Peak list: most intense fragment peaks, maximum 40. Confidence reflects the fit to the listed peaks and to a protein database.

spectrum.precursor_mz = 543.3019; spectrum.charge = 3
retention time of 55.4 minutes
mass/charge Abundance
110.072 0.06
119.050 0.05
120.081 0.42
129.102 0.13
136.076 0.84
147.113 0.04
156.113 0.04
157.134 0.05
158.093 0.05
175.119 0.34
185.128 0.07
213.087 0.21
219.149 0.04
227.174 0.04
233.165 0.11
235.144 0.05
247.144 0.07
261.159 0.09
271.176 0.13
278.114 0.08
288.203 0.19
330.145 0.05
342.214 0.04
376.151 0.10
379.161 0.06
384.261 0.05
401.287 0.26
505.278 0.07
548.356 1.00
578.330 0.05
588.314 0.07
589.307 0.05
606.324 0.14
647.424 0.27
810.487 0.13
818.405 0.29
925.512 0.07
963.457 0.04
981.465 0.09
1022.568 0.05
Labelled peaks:
imm(F)	120.081
imm(Y)	136.076
y1-NH3	158.093
y1	175.119
internal PD	213.087
internal VF-CO	219.149
internal LL	227.174
internal FL-CO	233.165
internal VF	247.144
internal FL	261.159
y2-NH3	271.176
internal NY	278.114
y2	288.203
b3	342.214
internal PDY	376.151
internal NYT	379.161
y3-NH3	384.261
y3	401.287
b4	505.278
y4	548.356
a5	578.330
b5-H2O	588.314
b5	606.324
y5	647.424
y6	810.487
b7	818.405
y7	925.512
b8-H2O	963.457
b8	981.465
y8	1022.568
First choice: KVNYTPDYVFLLR
Probability correct: 0.99
Modified residues: none | Elemental formula: C78H118N18O20 | Calculated mass: 1626.8770 Da | Matched intensity: 90% | Cleavages seen: 10 of 12 | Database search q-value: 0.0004 | Protein match: Clathrin heavy chain (Chc, P29742) | Order not fixed by the main ion series: K1-N3

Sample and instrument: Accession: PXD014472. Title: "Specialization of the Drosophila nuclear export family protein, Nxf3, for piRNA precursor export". Organism(s): Drosophila melanogaster. Sample details: strain: w1118; material: ovary; genotype: wild type (control); time: 3-5 days old; treatment: Nxf3 immunoprecipitation; extract: anti-Nxf3 immunoprecipitate, on-bead trypsin digest. Digestion protease: trypsin. Spectra were recorded on Q Exactive HF using HCD fragmentation.